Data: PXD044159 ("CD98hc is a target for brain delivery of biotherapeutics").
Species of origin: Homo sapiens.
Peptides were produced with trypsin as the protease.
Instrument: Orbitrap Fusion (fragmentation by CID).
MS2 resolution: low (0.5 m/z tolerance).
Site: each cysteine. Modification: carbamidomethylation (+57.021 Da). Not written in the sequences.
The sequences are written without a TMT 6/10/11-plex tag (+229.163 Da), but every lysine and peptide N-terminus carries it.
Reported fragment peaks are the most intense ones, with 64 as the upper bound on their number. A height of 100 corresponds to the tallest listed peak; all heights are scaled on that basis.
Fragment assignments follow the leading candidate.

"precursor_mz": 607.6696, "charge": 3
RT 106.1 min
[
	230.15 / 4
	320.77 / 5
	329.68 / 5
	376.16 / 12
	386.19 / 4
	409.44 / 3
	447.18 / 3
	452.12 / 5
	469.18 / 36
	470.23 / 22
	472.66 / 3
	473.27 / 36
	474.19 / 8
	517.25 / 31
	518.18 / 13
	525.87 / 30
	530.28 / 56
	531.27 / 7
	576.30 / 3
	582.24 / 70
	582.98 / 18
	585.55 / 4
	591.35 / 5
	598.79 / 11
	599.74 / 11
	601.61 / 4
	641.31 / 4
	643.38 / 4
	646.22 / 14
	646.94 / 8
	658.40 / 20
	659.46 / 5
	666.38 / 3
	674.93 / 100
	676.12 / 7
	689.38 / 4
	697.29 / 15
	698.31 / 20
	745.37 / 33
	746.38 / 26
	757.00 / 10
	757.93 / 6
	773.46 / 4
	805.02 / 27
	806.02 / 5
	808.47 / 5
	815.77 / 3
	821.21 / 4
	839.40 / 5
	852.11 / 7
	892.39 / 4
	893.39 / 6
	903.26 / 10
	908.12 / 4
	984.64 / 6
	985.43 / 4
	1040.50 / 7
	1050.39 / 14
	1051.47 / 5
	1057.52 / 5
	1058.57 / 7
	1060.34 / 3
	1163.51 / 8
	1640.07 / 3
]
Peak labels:
376.16 → y1
473.27 → y2
530.28 → y3
658.40 → y4
329.68 → y4++
386.19 → y5++
643.38 → b4
903.26 → b6
452.12 → b6++
1050.39 → b7
525.87 → b7++
1163.51 → b8
582.24 → b8++
646.22 → b9++
674.93 → b10++
641.31 → y4-NH3
517.25 → b7-H2O++ or b7-NH3++
601.61 → parent-H2O+++
474.19 → y2 isotope
531.27 → y3 isotope
659.46 → y4 isotope
1051.47 → b7 isotope
Sequence: ADVQMEFIQGPK
Assignment confidence: 0.99
Modifications: only the fixed ones
Formula: C76[13C]8H135N17[15N]2O23S
Monoisotopic mass: 1819.9908 Da
Error: -2.1 ppm
Matched intensity: 54%
Backbone bonds with an ion: 7 of 11
Organism: Homo sapiens
Measured neutral mass: 1819.987 Da